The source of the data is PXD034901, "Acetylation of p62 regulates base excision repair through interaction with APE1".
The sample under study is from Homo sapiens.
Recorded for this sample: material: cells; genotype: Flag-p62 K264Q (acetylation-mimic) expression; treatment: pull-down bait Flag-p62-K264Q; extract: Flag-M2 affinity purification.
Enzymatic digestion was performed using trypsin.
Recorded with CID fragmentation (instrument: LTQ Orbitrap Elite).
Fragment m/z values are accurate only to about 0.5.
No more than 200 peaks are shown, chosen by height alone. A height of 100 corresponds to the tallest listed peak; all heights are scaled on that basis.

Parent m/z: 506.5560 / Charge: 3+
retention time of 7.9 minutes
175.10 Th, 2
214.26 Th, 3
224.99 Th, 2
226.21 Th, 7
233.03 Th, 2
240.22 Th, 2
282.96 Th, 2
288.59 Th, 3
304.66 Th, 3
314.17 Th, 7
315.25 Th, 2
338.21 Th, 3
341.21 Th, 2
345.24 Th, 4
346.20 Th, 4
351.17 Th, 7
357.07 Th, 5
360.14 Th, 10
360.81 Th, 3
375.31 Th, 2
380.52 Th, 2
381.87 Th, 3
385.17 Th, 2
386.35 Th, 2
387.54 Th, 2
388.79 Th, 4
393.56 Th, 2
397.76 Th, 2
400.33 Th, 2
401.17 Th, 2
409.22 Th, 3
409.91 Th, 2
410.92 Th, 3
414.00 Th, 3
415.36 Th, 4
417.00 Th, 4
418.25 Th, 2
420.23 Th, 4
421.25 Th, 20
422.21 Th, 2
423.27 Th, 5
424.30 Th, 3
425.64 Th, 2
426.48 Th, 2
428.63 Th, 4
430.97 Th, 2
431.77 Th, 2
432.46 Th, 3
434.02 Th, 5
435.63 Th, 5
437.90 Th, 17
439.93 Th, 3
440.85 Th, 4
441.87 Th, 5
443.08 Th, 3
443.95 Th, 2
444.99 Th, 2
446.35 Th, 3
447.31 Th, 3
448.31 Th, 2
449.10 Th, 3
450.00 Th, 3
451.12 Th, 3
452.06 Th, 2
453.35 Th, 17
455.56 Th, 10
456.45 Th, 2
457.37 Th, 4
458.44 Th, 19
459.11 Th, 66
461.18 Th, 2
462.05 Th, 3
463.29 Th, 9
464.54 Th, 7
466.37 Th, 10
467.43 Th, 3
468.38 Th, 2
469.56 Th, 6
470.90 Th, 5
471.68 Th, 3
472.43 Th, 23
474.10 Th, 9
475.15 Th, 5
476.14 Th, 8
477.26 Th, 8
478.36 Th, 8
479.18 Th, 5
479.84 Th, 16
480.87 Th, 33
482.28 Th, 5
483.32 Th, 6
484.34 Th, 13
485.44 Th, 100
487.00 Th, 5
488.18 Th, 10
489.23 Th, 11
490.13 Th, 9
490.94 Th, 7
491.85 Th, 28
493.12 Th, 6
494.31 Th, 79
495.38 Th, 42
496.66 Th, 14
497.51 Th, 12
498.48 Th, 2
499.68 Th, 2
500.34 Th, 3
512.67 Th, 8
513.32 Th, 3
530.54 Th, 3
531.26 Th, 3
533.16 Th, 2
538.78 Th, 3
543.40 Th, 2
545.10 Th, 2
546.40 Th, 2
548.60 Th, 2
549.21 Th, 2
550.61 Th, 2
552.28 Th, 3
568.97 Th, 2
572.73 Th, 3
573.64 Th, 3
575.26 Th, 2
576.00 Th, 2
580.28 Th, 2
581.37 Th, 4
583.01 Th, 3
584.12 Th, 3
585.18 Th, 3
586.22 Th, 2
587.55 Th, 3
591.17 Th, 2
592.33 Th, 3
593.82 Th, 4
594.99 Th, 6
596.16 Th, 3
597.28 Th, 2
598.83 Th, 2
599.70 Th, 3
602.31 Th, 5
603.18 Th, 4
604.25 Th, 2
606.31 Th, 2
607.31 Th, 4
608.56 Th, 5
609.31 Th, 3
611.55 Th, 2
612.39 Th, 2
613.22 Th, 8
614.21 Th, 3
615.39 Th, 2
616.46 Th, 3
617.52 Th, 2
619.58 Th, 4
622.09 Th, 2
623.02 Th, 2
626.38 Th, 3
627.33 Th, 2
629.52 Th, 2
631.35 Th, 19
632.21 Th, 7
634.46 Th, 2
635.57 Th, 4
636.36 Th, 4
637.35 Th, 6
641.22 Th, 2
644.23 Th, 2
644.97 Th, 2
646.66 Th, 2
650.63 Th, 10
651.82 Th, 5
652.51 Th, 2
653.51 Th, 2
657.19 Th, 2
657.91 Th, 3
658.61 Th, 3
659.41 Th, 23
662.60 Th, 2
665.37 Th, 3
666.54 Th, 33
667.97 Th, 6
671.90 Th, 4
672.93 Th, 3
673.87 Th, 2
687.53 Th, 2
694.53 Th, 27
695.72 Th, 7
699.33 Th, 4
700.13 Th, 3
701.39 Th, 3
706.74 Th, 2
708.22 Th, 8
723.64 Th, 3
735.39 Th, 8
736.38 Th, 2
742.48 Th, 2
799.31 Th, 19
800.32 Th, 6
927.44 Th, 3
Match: [+27.9949]-DGRHPQGEQM[+15.9949]YR 80% or other 20%
Fragment assignments:
| m/z | ion |
|---|---|
| 338.21 | y2 |
| 485.44 | y3 |
| 613.22 | y4 |
| 799.31 | y6 |
| 927.44 | y7 |
| 659.41 | y10^2 |
| 459.11 | y11^3 |
| 494.31 | b4 |
| 360.14 | b6^2 |
| 453.35 | b8^2 |
| 650.63 | y10-H2O^2 |
| 476.14 | b4-H2O |
| 466.37 | a4 |
| 614.21 | y4+i |
| 800.32 | y6+i |